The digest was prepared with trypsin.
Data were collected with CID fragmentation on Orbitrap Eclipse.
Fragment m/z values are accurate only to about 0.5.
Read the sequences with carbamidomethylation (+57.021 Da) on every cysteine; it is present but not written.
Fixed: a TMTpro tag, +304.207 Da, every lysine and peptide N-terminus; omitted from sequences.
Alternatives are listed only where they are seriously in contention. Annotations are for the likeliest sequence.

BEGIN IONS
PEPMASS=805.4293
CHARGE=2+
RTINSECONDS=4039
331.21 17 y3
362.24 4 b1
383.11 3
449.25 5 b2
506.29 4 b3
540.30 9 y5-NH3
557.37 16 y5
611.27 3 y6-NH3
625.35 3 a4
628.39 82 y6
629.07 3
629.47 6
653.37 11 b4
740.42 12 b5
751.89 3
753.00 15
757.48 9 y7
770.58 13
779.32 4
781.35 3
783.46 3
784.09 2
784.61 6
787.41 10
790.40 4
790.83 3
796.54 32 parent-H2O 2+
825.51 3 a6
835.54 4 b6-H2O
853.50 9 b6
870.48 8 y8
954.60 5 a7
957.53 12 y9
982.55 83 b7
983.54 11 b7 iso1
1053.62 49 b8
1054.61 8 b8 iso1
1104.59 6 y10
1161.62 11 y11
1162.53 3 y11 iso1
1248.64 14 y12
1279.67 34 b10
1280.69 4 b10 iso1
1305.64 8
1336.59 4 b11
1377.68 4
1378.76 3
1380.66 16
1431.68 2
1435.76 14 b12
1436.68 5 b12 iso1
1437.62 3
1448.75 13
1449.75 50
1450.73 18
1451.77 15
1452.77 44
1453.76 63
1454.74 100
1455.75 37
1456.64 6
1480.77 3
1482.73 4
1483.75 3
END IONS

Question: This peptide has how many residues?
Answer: It contains 13 residues.

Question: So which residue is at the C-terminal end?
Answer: R, arginine.

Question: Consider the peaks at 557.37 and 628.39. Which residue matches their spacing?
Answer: The observed gap, 71.02, agrees with the residue mass of alanine (A), 71.04.

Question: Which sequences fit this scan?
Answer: GSGFSLEAPEGVR
Posterior probability: 0.99

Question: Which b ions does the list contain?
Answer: b1, b2, b3, b4, b5, b6, b7, b8, b10, b11 and b12.